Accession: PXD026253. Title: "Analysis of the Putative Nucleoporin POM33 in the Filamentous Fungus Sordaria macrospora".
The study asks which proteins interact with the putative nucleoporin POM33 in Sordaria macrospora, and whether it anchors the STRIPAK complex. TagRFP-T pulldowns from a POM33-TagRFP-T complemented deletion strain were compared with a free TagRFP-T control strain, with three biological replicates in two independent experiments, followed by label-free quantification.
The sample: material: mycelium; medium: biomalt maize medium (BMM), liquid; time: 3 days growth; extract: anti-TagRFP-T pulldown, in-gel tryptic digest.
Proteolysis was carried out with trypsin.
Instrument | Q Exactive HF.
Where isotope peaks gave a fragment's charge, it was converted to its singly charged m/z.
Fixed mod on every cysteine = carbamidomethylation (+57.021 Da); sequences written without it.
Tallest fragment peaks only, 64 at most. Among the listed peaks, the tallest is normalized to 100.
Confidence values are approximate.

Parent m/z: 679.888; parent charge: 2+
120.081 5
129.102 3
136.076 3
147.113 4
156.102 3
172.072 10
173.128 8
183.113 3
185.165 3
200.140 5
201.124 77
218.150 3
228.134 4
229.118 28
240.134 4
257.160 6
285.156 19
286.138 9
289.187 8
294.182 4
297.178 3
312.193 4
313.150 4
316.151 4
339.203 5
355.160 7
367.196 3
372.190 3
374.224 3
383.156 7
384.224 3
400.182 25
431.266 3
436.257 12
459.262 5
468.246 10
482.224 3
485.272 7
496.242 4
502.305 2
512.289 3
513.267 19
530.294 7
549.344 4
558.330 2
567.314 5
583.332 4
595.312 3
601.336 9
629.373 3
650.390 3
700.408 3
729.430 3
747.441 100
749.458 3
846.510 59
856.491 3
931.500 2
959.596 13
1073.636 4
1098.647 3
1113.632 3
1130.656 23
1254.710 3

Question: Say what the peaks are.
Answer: y1 +K at 147.113; y2 +A at 218.150; y3 +A at 289.187; y4 +F at 436.257; y5 +L at 549.344; y6 +T at 650.390; y7 +P at 747.441; y7 2+ at 374.224; y8 +V at 846.510; y9 +I at 959.596; y10 +N at 1073.636; y11 +G at 1130.656; b2 +DI at 229.118; b3 +G at 286.138; b4 +N at 400.182; b5 +I at 513.267; y1-H2O at 129.102; y2-H2O at 200.140; y7-H2O at 729.430; y11-NH3 at 1113.632; b4-NH3 at 383.156; b5-NH3 at 496.242; b6-NH3 at 595.312; a2 at 201.124; a4 at 372.190; a5 at 485.272; GN internal at 172.072; NI internal at 228.134; IGN internal at 285.156; PTL-H2O internal at 294.182; PTL internal at 312.193; GNIV internal at 384.224; PTLF internal at 459.262; PTLFA internal at 530.294; PTLFAA internal at 601.336; imm F at 120.081

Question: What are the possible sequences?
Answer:
#1 DIGNIVPTLFAAK	99%

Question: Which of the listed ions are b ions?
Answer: b2, b3, b4 and b5.

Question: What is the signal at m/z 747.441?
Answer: The identity of the m/z 747.441 peak is y7: the last 7 residues (PTLFAAK), charge 1+.

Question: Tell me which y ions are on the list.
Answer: y1, y2, y3, y4, y5, y6, y7, y8, y9, y10 and y11.